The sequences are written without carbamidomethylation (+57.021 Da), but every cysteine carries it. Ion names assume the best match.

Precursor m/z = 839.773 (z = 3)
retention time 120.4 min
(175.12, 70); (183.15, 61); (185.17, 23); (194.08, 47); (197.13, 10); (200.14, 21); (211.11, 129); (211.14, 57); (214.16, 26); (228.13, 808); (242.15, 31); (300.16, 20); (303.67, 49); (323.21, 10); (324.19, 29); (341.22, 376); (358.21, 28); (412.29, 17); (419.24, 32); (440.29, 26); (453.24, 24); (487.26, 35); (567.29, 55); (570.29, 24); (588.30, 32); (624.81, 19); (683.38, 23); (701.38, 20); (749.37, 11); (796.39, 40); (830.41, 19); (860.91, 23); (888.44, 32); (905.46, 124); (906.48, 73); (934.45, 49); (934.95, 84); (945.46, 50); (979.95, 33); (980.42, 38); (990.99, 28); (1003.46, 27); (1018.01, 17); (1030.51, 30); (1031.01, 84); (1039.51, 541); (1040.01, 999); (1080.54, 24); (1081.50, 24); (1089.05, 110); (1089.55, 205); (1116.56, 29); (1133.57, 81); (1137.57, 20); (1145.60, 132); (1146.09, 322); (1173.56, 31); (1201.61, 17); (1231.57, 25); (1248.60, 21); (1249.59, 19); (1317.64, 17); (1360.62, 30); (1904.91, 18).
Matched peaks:
175.12,y(1)
419.24,y(3)
905.46,y(7)
453.24,y(7)(2+)
1133.57,y(9)
567.29,y(9)(2+)
1248.60,y(10)
624.81,y(10)(2+)
796.39,y(13)(2+)
860.91,y(14)(2+)
934.45,y(15)(2+)
990.99,y(16)(2+)
1039.51,y(17)(2+)
1089.05,y(18)(2+)
1145.60,y(19)(2+)
228.13,b(2)
341.22,b(3)
440.29,b(4)
888.44,y(7)-17
1003.46,y(8)-17
1116.56,y(9)-17
1231.57,y(10)-17
1360.62,y(11)-17
1030.51,y(17)-18(2+)
1031.01,y(17)-17(2+)
1080.54,y(18)-17(2+)
211.11,b(2)-17
323.21,b(3)-18
324.19,b(3)-17
200.14,a(2)
412.29,a(4)
183.15,internal PL-28
197.13,internal VP
211.14,internal PL
214.16,internal QI-28
242.15,internal QI
358.21,internal PLF
487.26,internal PLFE
588.30,internal PLFET
701.38,internal PLFETI
934.95,y(15)(2+) M+1
1040.01,y(17)(2+) M+1
1089.55,y(18)(2+) M+1
Possible sequences: {"VQIVPLFETIEDLDNSREIMR": 0.99}
Modified residues: none
Cleavages seen: 12 of 20
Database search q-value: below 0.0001
Source protein: Phosphoenolpyruvate carboxylase (ppc, Q8DV10)
Residues: 520-540
Organism: Streptococcus mutans
Stretches of unproven order: V1-Q2, T9-E11, L13-D14, N15-E18, I19-M20

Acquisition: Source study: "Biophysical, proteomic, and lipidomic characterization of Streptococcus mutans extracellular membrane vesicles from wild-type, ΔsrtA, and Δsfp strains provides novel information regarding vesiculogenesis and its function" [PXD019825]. Sample origin: Streptococcus mutans serotype C. Recorded for this sample: material: cytoplasmic membrane; medium: Terleckyj defined medium; genotype: wild type. Proteins were digested with trypsin. Data were collected on Q Exactive HF.